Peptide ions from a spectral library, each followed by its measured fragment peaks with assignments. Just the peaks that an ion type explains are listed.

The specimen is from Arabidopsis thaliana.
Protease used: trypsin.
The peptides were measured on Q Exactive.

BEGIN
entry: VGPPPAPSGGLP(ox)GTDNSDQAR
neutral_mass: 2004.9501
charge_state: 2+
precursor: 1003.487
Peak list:
491.298  0.03 = a_6
519.290  0.10 = b_6
690.317  0.10 = y_6
735.333  0.06 = y_15-H2O 2+
744.340  0.02 = y_15 2+
819.378  0.07 = y_17-H2O 2+
828.391  0.03 = y_17 2+
867.908  0.54 = y_18-H2O 2+
876.913  0.32 = y_18 2+
902.512  0.01 = a_11
916.436  1.00 = y_19-H2O 2+
925.440  0.58 = y_19 2+
930.510  0.13 = b_11
944.944  0.13 = y_20-H2O 2+
953.955  0.06 = y_20 2+
963.415  0.02 = y_9
994.481  0.13 = precursor-H2O 2+
1058.454  0.73 = y_10-H2O
1076.468  0.04 = y_10
1228.568  0.04 = y_12-H2O
1285.578  0.06 = y_13-H2O
1303.596  0.03 = y_13
1372.614  0.04 = y_14-H2O
1469.668  0.83 = y_15-H2O
1487.679  0.51 = y_15
1540.703  0.07 = y_16-H2O
1558.714  0.06 = y_16
1637.760  0.57 = y_17-H2O
1655.767  0.36 = y_17
1734.809  0.52 = y_18-H2O
1752.820  0.35 = y_18
END
Match confidence: very likely